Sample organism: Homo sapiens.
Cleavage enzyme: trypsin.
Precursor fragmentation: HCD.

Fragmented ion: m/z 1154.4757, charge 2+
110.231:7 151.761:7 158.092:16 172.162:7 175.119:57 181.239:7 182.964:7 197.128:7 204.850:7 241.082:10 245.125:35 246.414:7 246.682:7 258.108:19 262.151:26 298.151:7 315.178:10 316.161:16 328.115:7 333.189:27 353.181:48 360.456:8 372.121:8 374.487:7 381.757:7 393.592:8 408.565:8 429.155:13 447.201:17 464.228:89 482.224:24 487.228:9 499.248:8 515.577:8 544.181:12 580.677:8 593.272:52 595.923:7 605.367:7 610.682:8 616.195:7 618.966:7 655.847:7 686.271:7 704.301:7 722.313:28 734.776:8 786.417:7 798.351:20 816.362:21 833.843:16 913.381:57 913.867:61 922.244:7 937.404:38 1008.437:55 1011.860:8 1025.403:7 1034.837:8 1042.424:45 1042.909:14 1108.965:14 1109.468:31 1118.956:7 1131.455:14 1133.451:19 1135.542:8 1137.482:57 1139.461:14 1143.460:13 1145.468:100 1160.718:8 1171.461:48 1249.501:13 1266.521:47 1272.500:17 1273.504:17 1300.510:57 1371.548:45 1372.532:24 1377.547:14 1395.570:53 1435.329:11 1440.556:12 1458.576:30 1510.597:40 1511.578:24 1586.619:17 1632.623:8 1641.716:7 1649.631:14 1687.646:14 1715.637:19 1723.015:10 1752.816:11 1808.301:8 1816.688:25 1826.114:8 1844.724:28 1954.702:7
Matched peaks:
  175.119 y1 +R
  262.151 y2 +S
  333.189 y3 +A
  464.228 y4 +M
  593.272 y5 +E
  722.313 y6 +E
  937.404 y8 +SQ
  1008.437 y9 +A
  1137.482 y10 +E
  1266.521 y11 +E
  1395.570 y12 +E
  1510.597 y13 +D
  833.843 y14^2 +R
  913.867 y15^2 +C[Carbamidomethyl]
  353.181 b3 +[Gln->pyro-Glu]-QLQ
  482.224 b4 +E
  798.351 b6 +C[Carbamidomethyl]R
  913.381 b7 +D
  1042.424 b8 +E
  1171.461 b9 +E
  1300.510 b10 +E
  1371.548 b11 +A
  686.271 b11^2
  1458.576 b12 +S
  1844.724 b15 +QEE
  158.092 y1-NH3
  245.125 y2-NH3
  315.178 y3-H2O
  316.161 y3-NH3
  447.201 y4-NH3
  704.301 y6-H2O
  1249.501 y11-NH3
  1377.547 y12-H2O
  1025.403 b8-NH3
  1440.556 b12-H2O
  197.128 a2
  1145.468 p-H2O^2
  258.108 int(QE)
Best candidate: [Gln->pyro-Glu]-QLQEC[Carbamidomethyl]RDEEEASQEEMASR (0.99)
PTMs: cyclisation to pyroglutamate on the N-terminus and carbamidomethylation on C5 | Formula: C89H142N28O40S2 | Theoretical neutral mass: 2306.9380 Da | Cleavages seen: 16 of 18 | From protein: Sestrin-1 (SESN1, Q9Y6P5) | Protein positions: 282-300 | Species: Homo sapiens | Measured neutral mass: 2306.937 Da